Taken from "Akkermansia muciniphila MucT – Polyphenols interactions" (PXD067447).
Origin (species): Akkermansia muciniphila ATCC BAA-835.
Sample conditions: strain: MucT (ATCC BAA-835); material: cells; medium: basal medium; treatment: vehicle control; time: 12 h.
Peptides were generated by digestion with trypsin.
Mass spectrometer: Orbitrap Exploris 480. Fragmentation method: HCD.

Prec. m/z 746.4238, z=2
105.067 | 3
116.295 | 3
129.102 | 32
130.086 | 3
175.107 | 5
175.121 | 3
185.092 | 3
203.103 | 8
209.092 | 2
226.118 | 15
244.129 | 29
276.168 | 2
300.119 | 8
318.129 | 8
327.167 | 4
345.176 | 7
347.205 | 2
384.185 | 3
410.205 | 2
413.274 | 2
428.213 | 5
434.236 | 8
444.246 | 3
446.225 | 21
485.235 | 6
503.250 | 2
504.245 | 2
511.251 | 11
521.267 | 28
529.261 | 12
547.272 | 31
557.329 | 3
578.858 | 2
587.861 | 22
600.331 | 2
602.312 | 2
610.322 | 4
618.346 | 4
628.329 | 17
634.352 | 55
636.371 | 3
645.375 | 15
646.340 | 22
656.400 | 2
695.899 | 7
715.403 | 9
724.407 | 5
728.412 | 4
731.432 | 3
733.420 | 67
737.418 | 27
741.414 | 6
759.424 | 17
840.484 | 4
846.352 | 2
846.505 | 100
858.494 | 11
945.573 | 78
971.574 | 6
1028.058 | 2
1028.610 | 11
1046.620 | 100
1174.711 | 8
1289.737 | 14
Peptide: TTDKTVLVLSSATR
Conf.: almost certain, 99%
Calculated mass: 1490.8304 Da
Precursor mass error: +1.8 ppm
Protein: beta-galactosidase (Amuc_0824, B2UQC2)
Position in protein: 1055-1068
Measured neutral mass: 1490.833 Da
Residues whose order the peaks leave open: none
What each peak is: 175.121 y1 +R, 276.168 y2 +T, 347.205 y3 +A, 434.236 y4 +S, 521.267 y5 +S, 634.352 y6 +L, 733.420 y7 +V, 846.505 y8 +L, 945.573 y9 +V, 1046.620 y10 +T, 1174.711 y11 +K, 587.861 y11^2, 1289.737 y12 +D, 645.375 y12^2, 695.899 y13^2 +T, 203.103 b2 +TT, 318.129 b3 +D, 446.225 b4 +K, 547.272 b5 +T, 646.340 b6 +V, 759.424 b7 +L, 858.494 b8 +V, 971.574 b9 +L, 504.245 y5-NH3, 715.403 y7-H2O, 1028.610 y10-H2O, 578.858 y11-H2O^2, 636.371 y12-H2O^2, 185.092 b2-H2O, 300.119 b3-H2O, 428.213 b4-H2O, 529.261 b5-H2O, 628.329 b6-H2O, 741.414 b7-H2O, 840.484 b8-H2O, 600.331 b12-NH3^2, 175.107 a2, 618.346 a6, 731.432 a7, 737.418 parent-H2O^2, 244.129 internal-DK, 327.167 internal-TDK-H2O, 345.176 internal-TDK, 413.274 internal-TVLV, 444.246 internal-DKTV